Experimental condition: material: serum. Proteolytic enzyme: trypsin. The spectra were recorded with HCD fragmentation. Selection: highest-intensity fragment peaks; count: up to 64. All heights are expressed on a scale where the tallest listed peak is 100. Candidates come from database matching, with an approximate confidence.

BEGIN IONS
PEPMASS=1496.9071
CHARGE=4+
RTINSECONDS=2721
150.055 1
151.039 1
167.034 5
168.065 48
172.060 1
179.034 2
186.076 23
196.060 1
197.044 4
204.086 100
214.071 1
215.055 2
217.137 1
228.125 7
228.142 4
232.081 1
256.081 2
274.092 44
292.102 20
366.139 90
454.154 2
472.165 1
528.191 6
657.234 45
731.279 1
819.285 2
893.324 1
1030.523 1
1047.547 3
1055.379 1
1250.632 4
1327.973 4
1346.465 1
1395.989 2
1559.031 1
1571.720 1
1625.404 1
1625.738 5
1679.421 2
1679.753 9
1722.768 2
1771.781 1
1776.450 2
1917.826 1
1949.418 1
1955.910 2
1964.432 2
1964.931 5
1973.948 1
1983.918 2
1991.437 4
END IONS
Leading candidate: no confident match
Neutral mass: 5983.599 Da